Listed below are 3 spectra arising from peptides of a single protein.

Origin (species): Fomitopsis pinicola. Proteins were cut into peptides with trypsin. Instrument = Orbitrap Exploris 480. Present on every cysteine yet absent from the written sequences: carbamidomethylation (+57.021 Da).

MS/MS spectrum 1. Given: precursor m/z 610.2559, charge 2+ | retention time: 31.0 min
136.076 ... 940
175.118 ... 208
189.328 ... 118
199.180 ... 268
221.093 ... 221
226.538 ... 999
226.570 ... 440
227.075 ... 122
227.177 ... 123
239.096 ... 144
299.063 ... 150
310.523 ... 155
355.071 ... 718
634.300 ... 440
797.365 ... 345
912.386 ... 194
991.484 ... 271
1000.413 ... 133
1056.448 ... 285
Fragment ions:
y1 +R	175.118
y5	634.300
y6 +Y	797.365
y7 +D	912.386
y9 +GS	1056.448
b2 +YG	221.093
Imm-Y	136.076
Possible peptides:
- YGSDYGICER | 0.99

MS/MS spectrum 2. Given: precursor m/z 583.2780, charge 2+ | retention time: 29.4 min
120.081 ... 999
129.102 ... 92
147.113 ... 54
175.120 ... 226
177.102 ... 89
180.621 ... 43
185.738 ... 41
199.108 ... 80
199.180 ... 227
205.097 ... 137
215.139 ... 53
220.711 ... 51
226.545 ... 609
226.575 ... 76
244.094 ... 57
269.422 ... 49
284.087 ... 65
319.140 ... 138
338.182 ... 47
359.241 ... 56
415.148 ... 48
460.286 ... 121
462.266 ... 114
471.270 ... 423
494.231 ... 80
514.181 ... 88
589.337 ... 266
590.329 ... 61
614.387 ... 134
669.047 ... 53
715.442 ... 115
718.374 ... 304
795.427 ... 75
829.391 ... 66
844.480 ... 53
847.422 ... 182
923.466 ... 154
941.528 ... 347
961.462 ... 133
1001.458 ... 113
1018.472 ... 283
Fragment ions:
y1 +R	175.120
y3 +AL	359.241
y4 +T	460.286
y5 +E	589.337
y6 +E	718.374
y7 +E	847.422
y8 +N	961.462
y9 +G	1018.472
b2 +FG	205.097
b3 +N	319.140
y7-18	829.391
y9-17	1001.458
a2	177.102
int NE	244.094
Imm-F	120.081
Possible peptides:
- FGNEEETALR | 0.99

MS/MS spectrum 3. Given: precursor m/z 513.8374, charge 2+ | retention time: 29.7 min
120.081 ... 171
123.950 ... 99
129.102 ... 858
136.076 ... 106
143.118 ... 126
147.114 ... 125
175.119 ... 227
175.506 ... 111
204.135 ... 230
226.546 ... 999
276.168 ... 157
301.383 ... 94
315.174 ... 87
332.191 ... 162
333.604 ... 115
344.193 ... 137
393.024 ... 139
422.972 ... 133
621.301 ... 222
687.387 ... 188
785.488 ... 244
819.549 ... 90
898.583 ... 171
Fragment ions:
y1 +K	147.114
y2 +G	204.135
y3 +Q	332.191
y7	785.488
y8 +L	898.583
y1-18	129.102
Possible peptides:
- KLVQLLQGK | 0.99

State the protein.
Importin N-terminal domain-containing protein (FOMPIDRAFT_1141460, S8G104, Fomitopsis schrenkii).

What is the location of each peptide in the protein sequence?
YGSDYGICER (647-656), FGNEEETALR (706-715), KLVQLLQGK (728-736).

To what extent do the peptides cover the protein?
Residues covered: 29; residues in the protein: 932; coverage: 3%.